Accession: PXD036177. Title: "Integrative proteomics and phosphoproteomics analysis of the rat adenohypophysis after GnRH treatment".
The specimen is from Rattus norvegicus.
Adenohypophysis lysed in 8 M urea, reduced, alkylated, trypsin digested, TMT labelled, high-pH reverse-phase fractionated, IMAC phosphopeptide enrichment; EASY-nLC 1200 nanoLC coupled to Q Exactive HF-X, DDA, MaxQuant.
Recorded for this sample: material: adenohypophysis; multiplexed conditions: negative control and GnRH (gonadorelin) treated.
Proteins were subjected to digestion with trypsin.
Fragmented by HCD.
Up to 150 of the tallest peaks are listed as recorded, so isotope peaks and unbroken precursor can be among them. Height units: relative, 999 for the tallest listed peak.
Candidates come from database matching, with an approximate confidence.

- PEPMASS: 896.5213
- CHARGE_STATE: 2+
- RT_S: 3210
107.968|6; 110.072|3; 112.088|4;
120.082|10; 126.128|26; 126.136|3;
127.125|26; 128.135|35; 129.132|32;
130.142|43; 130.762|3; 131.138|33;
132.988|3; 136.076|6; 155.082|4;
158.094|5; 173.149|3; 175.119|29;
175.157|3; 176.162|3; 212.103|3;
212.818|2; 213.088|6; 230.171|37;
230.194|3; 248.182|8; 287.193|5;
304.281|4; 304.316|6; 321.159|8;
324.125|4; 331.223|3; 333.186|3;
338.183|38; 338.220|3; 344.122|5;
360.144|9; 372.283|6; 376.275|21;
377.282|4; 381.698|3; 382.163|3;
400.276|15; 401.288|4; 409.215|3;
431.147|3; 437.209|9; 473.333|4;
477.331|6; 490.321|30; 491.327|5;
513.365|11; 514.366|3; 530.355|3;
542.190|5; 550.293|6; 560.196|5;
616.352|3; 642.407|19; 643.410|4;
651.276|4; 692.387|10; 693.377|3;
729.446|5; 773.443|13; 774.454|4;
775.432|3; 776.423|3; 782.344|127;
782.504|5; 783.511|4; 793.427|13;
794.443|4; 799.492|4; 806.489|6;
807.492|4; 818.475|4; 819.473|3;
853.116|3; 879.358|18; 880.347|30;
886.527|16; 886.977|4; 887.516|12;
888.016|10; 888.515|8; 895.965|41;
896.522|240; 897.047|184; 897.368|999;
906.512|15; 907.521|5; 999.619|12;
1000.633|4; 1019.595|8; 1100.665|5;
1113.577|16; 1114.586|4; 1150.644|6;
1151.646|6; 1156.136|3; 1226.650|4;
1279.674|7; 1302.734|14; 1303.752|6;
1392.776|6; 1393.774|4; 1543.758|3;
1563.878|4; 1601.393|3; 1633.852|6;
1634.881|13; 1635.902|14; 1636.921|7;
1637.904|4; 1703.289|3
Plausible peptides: {"(+229.16)-GIIEMLLTSDNK(+229.16)": "99%"}
Mods: a TMT 6/10/11-plex tag on the N-terminus and a TMT 6/10/11-plex tag on K12
Chemical formula: C73[13C]8H140N16[15N]2O24S
Error: +3.5 ppm
Share of listed intensity explained: 30%
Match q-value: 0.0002
Precursor neutral mass: 1791.028 Da
Peak labels: reporter at 126.128, reporter at 126.136, reporter at 127.125, reporter at 128.135, reporter at 129.132, reporter at 130.142, reporter at 131.138, intact tag at 230.171, b1 at 287.193, a2 at 372.283, y1 at 376.275, y1 isotope at 377.282, b2 at 400.276, y2 at 490.321, y2 isotope at 491.327, b3 at 513.365, b3 isotope at 514.366, b4 at 642.407, b4 isotope at 643.410, y4 at 692.387, b5 at 773.443, y5-H2O at 775.432, y5 at 793.427, b6 at 886.527, parent-H2O++ at 887.516, parent-H2O++ isotope at 888.016, parent-H2O++ 2nd isotope at 888.515, parent++ at 896.522, y6 at 906.512, y6 isotope at 907.521, b7 at 999.619, y7 at 1019.595, b8 at 1100.665, y8 at 1150.644, y8 isotope at 1151.646, y9 at 1279.674, b10 at 1302.734, y10 at 1392.776, y10 isotope at 1393.774